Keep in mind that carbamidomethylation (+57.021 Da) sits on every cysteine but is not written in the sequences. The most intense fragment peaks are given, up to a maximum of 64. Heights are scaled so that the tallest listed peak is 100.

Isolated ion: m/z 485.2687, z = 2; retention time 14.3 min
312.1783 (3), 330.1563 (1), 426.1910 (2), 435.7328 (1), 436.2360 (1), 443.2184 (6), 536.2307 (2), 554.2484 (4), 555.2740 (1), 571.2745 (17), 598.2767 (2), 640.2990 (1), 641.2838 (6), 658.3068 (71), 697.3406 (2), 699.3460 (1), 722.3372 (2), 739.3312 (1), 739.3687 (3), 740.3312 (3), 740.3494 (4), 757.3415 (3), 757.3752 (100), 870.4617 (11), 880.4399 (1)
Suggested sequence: VIVSQMHR (very strong)
PTMs: none
Theoretical neutral mass: 968.5226 Da
Precursor error: +0.3 ppm
Cleavages seen: 6 of 7
Source protein: DNA-directed RNA polymerase subunit beta (rpoB, B8GZW7)
Species: Caulobacter vibrioides
Residues the ladder does not order: H7-R8
Labelled peaks: 312.1783 -> y2 +HR, 443.2184 -> y3 +M, 571.2745 -> y4 +Q, 658.3068 -> y5 +S, 757.3752 -> y6 +V, 870.4617 -> y7 +I, 435.7328 -> y7++, 426.1910 -> y3-NH3, 554.2484 -> y4-NH3, 640.2990 -> y5-H2O, 641.2838 -> y5-NH3, 739.3687 -> y6-H2O, 740.3494 -> y6-NH3

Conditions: The sample comes from Caulobacter vibrioides NA1000. Sample conditions: strain: NA1000; medium: PYE. Digestion protease: trypsin. The measurements were made on timsTOF Pro.